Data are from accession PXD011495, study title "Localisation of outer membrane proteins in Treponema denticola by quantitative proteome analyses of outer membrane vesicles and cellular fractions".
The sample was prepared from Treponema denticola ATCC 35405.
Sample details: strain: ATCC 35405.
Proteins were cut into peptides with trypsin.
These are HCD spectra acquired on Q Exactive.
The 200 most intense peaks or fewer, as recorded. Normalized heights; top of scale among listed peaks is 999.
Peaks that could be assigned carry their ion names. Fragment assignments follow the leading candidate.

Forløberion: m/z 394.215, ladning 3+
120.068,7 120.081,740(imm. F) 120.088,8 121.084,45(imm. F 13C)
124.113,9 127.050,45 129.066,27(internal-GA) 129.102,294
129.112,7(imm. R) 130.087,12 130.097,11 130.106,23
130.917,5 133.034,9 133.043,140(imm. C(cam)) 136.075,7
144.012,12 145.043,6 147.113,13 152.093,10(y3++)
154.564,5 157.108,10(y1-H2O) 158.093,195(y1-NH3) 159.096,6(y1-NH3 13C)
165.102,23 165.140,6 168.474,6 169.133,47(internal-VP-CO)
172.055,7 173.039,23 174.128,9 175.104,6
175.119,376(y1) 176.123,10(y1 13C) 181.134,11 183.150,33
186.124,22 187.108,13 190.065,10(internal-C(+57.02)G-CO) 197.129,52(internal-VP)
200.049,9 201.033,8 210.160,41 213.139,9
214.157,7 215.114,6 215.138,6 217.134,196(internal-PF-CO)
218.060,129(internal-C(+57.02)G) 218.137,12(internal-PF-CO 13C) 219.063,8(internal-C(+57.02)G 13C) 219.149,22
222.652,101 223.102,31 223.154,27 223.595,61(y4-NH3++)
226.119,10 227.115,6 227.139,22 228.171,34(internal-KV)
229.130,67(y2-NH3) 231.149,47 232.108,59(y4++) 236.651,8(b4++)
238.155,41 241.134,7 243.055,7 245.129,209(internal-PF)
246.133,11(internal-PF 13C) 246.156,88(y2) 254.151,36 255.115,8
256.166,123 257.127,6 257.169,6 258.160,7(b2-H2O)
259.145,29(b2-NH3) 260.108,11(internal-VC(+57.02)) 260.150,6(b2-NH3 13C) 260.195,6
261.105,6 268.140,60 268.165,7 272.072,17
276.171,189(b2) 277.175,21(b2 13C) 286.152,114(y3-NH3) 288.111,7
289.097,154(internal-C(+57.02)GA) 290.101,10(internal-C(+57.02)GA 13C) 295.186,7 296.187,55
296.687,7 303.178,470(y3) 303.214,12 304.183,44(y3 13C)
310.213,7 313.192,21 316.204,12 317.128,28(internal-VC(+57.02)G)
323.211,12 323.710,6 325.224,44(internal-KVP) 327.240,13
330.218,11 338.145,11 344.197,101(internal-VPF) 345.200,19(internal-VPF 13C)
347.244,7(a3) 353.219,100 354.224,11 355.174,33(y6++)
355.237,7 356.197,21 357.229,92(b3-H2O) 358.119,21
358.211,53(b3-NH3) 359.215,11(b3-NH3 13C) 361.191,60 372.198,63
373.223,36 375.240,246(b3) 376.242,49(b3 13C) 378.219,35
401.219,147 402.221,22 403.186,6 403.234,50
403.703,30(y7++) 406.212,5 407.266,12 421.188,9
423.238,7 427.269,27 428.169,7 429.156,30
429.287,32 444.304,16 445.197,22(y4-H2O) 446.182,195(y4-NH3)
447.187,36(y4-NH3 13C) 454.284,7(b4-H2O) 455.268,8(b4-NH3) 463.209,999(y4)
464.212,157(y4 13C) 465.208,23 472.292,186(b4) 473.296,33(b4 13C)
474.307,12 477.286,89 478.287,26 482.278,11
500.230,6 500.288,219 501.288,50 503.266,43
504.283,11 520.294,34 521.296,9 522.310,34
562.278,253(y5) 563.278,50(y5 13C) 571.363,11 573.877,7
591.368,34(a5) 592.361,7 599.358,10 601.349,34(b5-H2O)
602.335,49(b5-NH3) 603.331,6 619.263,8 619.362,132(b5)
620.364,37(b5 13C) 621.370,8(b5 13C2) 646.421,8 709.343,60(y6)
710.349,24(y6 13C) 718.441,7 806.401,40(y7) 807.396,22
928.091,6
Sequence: FKVPFVC(+57.02)GAR [confident]
Formula: C55H85N15O12S
Intensity explained: 70%
Bonds covered: 8 of 9
Protein match: Pyridoxal 5'-phosphate synthase subunit PdxS (pdxS, Q73QI7)
Protein's organism: Treponema denticola
Measured neutral mass: 1179.623 Da
Order taken from the database: F1-K2